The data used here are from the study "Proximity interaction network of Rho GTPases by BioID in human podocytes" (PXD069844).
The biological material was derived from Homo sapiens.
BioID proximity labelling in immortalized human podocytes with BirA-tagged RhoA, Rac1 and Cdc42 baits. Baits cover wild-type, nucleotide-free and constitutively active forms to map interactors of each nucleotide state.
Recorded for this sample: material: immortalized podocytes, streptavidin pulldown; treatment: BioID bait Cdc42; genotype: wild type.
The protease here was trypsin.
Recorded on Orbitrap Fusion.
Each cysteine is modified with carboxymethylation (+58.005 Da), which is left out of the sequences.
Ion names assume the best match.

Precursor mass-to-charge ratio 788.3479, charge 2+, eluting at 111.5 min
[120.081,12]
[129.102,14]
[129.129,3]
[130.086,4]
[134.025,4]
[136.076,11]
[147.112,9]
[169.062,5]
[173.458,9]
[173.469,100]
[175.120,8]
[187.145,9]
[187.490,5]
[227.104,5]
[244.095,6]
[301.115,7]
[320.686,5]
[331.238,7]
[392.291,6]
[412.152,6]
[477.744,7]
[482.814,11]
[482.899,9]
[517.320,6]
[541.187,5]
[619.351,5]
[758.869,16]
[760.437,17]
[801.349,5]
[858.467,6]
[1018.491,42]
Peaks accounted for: y1-H2O = 129.102 | y1-NH3 = 130.086 | y1 = 147.112 | b2-NH3 = 169.062 | b3 = 301.115 | y3 = 331.238 | b4-NH3 = 412.152 | y4 = 517.320 | b5-NH3 = 541.187 | int. PCGWWL = 801.349 | y8 = 1018.491
Best match: ANDQEPCGWWLAK (prob. 90%)
Precursor mass error: -0.7 ppm | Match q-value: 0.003 | Species: Homo sapiens